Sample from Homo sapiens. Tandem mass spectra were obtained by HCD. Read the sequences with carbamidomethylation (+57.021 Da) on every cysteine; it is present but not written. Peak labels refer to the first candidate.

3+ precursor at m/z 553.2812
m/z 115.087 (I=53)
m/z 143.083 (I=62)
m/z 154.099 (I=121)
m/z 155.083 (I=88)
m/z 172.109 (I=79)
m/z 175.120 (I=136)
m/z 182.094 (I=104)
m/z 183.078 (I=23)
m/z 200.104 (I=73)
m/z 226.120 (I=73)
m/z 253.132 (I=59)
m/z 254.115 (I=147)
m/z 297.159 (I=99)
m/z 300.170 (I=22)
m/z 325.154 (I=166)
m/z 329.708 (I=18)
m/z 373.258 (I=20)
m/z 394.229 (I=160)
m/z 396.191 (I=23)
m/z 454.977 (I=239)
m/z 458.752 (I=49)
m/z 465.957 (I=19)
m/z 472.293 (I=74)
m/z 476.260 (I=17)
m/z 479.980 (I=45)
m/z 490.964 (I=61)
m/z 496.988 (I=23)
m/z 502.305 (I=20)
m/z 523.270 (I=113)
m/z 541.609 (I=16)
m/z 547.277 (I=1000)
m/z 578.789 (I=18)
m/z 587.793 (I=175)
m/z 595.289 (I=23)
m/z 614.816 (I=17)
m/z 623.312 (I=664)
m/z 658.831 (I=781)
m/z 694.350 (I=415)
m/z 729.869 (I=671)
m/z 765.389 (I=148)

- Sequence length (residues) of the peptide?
  The peptide is 15 residues long.

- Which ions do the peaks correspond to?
  175.120 -> y1, 373.258 -> y3, 502.305 -> y4, 329.708 -> y5^2, 394.229 -> y6^2, 458.752 -> y7^2, 523.270 -> y8^2, 587.793 -> y9^2, 623.312 -> y10^2, 658.831 -> y11^2, 694.350 -> y12^2, 729.869 -> y13^2, 765.389 -> y14^2, 200.104 -> b2, 578.789 -> y9-H2O^2, 182.094 -> b2-H2O, 183.078 -> b2-NH3, 253.132 -> b3-H2O, 254.115 -> b3-NH3, 325.154 -> b4-NH3, 396.191 -> b5-NH3, 595.289 -> b7-H2O, 172.109 -> a2, 547.277 -> parent-H2O^3, 115.087 -> AA-CO internal, 143.083 -> AA internal

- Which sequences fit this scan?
  QAAAAAEEEEREVVR
ID confidence: near certain, 99%

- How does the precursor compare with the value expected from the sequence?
  Calculated m/z: 553.2762; error: +9.1 ppm.

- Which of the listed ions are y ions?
  y1, y3, y4, y5, y6, y7, y8, y9, y10, y11, y12, y13 and y14.

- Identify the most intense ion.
  The peak at m/z 547.277 belongs to parent-H2O^3, i.e. the whole peptide after loss of water.